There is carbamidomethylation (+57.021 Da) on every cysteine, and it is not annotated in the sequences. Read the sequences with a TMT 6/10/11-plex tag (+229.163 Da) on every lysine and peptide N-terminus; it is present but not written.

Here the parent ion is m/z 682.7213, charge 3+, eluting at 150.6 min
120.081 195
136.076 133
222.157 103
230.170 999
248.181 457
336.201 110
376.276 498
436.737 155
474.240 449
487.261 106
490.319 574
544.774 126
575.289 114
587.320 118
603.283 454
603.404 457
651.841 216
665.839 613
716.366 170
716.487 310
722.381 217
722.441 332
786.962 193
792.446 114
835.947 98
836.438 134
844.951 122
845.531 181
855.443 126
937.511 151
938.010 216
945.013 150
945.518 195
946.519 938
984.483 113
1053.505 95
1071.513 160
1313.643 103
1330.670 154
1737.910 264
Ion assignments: 230.170 intact tag, 665.839 b9++, 490.319 y2, 376.276 y1, 603.404 y3, 603.283 b3, 474.240 b2, 722.441 y10++, 716.487 y4, 722.381 b10++, 786.962 y11++, 845.531 y5, 716.366 b4, 1071.513 b7-NH3, 436.737 b5++, 1330.670 b9, 544.774 b7++, 855.443 b5-NH3, 575.289 a3, 984.483 b6-NH3, 1313.643 b9-NH3, 835.947 b12++
Candidate peptides: {"EDELRESIEIINK": "very strong, 99%"}
Modified residues: only the fixed ones | Elemental formula: C83[13C]8H154N20[15N]2O30 | Precursor error: +0.5 ppm | Matched intensity: 63% | Bonds covered: 10 of 12 | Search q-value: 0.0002 | Order taken from the database: E1-D2, E6-S7

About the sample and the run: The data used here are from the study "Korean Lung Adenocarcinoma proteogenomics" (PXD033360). This one is from Homo sapiens. Sample conditions: material: lung tissue; clinical group: never-smoker lung adenocarcinoma without EGFR or ALK alteration; extract: tryptic peptides, high-pH reversed-phase fraction, global proteome; fraction: 24. Cleaved with trypsin. Instrument: Q Exactive, HCD.